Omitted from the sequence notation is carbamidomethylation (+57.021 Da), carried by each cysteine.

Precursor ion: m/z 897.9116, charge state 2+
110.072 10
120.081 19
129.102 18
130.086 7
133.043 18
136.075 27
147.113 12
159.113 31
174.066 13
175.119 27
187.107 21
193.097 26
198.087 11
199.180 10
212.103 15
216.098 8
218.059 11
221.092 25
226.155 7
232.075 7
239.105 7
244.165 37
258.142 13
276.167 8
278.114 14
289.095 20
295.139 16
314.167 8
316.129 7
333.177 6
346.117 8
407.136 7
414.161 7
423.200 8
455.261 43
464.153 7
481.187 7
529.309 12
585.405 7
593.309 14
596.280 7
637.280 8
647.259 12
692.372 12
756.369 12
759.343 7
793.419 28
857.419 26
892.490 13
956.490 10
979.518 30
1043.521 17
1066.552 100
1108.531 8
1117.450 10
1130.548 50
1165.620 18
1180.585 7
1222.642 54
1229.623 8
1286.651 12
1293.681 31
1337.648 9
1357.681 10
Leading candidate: GYGCAGVSSVTYGLM[Oxidation]TR [very high]
Elemental formula: C75H119N21O26S2
Explained intensity: 60%
Cleavages seen: 14 of 16
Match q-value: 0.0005
Interpreted peaks:
110.072 10 none
120.081 19 none
129.102 18 none
130.086 7 none
133.043 18 Imm-C(cam)
136.075 27 Imm-Y
147.113 12 none
159.113 31 none
174.066 13 none
175.119 27 y1
187.107 21 none
193.097 26 a2
198.087 11 none
199.180 10 none
212.103 15 none
216.098 8 none
218.059 11 none
221.092 25 b2
226.155 7 none
232.075 7 none
239.105 7 none
244.165 37 none
258.142 13 none
276.167 8 y2
278.114 14 b3
289.095 20 internal GCA
295.139 16 none
314.167 8 none
316.129 7 none
333.177 6 none
346.117 8 internal GCAG
407.136 7 none
414.161 7 none
423.200 8 y3
455.261 43 none
464.153 7 none
481.187 7 none
529.309 12 y5-CH4SO
585.405 7 none
593.309 14 y5
596.280 7 none
637.280 8 none
647.259 12 b7-H2O
692.372 12 y6-CH4SO
756.369 12 y6
759.343 7 none
793.419 28 y7-CH4SO
857.419 26 y7
892.490 13 y8-CH4SO
956.490 10 y8
979.518 30 y9-CH4SO
1043.521 17 y9
1066.552 100 y10-CH4SO
1108.531 8 none
1117.450 10 none
1130.548 50 y10
1165.620 18 y11-CH4SO
1180.585 7 none
1222.642 54 y12-CH4SO
1229.623 8 y11
1286.651 12 y12
1293.681 31 y13-CH4SO
1337.648 9 none
1357.681 10 y13

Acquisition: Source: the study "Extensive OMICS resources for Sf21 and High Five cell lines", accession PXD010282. Species in the dataset: Spodoptera frugiperda and Trichoplusia ni. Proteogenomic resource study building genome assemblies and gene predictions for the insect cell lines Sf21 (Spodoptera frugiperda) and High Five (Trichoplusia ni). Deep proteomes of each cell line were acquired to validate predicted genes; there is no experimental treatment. The sample: strain: Sf21; material: cells; extract: tryptic peptides, high pH reversed-phase prefractionated; method: MaxQuant Andromeda peak list, HCD FTMS. For digestion, trypsin was used. Fragment m/z values are singly charged equivalents where a charge could be assigned, and as recorded otherwise.